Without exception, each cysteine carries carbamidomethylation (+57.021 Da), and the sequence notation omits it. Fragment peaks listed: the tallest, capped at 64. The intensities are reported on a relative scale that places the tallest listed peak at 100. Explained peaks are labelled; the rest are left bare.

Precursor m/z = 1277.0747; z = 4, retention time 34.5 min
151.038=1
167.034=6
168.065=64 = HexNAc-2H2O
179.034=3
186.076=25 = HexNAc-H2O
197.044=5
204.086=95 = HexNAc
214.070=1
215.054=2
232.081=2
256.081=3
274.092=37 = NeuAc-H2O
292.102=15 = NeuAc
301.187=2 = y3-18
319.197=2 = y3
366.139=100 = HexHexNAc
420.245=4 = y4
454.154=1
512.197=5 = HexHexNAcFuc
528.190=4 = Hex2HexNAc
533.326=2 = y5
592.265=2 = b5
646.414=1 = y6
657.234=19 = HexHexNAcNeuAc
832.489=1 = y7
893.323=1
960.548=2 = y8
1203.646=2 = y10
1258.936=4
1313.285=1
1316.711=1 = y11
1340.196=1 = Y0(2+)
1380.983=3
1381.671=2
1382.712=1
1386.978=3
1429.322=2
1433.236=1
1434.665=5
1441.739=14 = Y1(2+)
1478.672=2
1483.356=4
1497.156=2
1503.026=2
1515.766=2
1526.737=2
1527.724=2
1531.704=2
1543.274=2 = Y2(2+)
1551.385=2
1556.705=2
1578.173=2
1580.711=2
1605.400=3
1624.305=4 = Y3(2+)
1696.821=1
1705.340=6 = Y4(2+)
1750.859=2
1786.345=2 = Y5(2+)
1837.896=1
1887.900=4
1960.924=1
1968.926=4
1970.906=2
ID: MVSHHN[Glycan:HexNAc5Hex6Fuc1NeuAc1]LTTGATLINEQWLLTTAK via the M+1 peak (confidence 90%)
Modifications: an N-glycan of composition HexNAc5Hex6Fuc1NeuAc1 on N6
Calculated mass: 5103.2522 Da
Matched intensity: 81%
Bonds covered: 9 of 23
Measured neutral mass: 5104.270 Da (M+1 peak)
Residues whose order the peaks leave open: M1-H5, N6-L13, N15-E16, T22-K24

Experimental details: Conditions of this sample: material: plasma. For digestion, trypsin was used. How were the ions fragmented? By HCD.